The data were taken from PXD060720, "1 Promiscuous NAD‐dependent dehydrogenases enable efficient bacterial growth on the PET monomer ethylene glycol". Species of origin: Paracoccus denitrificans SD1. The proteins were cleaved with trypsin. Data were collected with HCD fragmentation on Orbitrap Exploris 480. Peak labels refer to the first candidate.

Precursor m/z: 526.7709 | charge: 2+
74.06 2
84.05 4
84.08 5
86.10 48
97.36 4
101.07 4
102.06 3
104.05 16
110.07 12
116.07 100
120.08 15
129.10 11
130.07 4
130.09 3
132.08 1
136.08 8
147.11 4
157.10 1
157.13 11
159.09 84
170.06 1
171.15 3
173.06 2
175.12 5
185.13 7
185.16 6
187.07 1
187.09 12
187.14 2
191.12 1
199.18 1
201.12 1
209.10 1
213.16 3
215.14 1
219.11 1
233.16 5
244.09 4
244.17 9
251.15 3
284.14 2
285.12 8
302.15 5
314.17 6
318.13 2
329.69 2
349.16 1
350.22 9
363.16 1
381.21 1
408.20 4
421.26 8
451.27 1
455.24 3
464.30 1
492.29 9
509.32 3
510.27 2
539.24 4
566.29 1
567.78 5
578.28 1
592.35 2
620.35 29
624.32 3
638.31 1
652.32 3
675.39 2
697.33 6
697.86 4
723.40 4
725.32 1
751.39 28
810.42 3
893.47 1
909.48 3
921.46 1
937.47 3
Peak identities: [(116.07, "y1"), (302.15, "y2"), (213.16, "b2"), (350.22, "b3"), (421.26, "b4"), (492.29, "b5"), (620.35, "b6"), (751.39, "b7"), (937.47, "b8"), (284.14, "y2-H2O"), (185.16, "a2"), (464.30, "a5"), (592.35, "a6"), (723.40, "a7"), (909.48, "a8"), (209.10, "internal HA"), (251.15, "internal LH"), (318.13, "internal MW"), (408.20, "internal HAAQ"), (84.05, "imm Q-NH3"), (86.10, "imm L/I"), (101.07, "imm Q"), (104.05, "imm M"), (110.07, "imm H"), (159.09, "imm W")]
Candidate peptides:
1) VLHAAQMWP [99%]
Chemical formula: C49H73N13O11S; Error: -0.1 ppm; Cleavages seen: 7 of 8; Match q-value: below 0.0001; Measured neutral mass: 1051.527 Da